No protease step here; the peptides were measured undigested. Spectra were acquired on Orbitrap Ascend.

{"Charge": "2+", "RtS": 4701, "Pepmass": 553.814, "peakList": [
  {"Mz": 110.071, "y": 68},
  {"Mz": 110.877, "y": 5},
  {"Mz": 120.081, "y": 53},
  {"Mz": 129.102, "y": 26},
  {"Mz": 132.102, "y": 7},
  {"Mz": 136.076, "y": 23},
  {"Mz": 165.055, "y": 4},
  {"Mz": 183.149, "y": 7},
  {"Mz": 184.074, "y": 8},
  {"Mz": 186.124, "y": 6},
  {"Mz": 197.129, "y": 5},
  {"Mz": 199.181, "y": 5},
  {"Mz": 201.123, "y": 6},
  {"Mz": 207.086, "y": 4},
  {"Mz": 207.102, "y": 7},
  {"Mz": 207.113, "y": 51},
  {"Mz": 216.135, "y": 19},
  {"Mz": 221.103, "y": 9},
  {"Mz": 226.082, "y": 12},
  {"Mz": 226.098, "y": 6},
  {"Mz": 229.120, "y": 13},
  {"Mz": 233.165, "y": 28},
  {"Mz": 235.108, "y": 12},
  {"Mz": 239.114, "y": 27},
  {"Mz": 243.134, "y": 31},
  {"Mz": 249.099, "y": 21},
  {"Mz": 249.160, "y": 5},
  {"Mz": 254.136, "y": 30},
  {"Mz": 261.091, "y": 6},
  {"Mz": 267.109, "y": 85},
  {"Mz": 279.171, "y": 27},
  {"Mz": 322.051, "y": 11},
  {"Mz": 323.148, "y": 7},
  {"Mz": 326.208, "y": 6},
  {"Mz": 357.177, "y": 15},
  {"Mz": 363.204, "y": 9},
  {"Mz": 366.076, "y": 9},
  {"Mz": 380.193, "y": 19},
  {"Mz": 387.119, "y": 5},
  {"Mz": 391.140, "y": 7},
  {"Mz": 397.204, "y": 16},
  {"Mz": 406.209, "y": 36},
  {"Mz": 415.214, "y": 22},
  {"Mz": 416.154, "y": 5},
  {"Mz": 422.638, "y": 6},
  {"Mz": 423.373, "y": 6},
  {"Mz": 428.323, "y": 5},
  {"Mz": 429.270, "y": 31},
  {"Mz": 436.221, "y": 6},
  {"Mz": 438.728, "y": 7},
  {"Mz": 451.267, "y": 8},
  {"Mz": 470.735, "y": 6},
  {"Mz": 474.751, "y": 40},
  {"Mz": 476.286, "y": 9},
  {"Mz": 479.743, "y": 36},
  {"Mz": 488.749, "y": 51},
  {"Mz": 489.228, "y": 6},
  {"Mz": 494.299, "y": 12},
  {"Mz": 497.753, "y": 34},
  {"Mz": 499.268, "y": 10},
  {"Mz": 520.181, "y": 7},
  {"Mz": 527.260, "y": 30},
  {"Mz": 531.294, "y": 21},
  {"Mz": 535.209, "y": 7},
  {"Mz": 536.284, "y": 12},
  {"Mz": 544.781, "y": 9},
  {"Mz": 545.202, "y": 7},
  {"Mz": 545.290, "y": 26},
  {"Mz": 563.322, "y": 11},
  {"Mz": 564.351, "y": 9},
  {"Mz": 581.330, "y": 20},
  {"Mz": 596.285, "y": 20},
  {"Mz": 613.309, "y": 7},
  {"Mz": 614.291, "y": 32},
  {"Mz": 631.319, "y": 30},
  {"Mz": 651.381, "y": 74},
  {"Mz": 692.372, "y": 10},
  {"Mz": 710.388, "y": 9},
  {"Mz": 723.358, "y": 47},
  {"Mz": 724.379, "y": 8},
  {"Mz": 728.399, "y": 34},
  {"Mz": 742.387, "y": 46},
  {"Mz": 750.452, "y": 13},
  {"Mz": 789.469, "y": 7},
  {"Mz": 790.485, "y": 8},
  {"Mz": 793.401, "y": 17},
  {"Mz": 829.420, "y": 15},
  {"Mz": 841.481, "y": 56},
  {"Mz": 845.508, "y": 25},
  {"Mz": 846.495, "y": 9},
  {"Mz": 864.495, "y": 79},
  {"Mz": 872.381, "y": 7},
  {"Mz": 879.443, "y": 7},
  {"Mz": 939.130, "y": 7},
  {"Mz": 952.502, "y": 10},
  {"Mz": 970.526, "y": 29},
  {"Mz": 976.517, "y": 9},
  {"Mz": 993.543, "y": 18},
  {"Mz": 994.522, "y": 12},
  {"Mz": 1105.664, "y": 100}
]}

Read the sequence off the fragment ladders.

Precursor m/z = 553.814, charge = 2+, neutral mass = 1105.613 Da.

Reading from the C-terminal end, the y series starts at water plus a proton (19.018):
y1 132.102: +113.084 = L/I
y3 451.267: +319.165 = a mass that would fit R + Y
y4 564.351: +113.084 = L/I
y5 651.381: +87.030 = S
y6 750.452: +99.071 = V
y7 864.495: +114.043 = N
y8 993.543: +129.048 = E
MH+ - last y ion: 113.08 = L/I

For the b series, read from the N-terminus and start from a proton (1.007):
b2 243.134: +242.127 = a mass that would fit E + L/I, or K + N
b3 357.177: +114.043 = N

Result: LENVSL[319.165]L, incomplete where a mass is shown. Leu and Ile weigh the same, so both are written L.

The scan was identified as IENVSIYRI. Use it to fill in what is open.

YR weighs 319.164, for the gap of 319.165.
The whole peptide comes to 1105.613 Da, against 1105.613 measured.

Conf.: 0.99
Peak annotations:
m/z 132.10: y1
m/z 136.08: Y immonium
m/z 243.13: b2
m/z 357.18: b3
m/z 451.27: y3
m/z 564.35: y4
m/z 651.38: y5
m/z 750.45: y6
m/z 864.50: y7
m/z 976.52: y8-NH3
m/z 993.54: y8
Probable co-eluting peptide: HELFSKSFI/2 at m/z 554.30, with b2 267.11, y2 279.17, b3 380.19, y4 494.30, b4 527.26, y5 581.33, b5 614.29, y6 728.40, b6 742.39, b7 829.42, y7 841.48, y8 970.53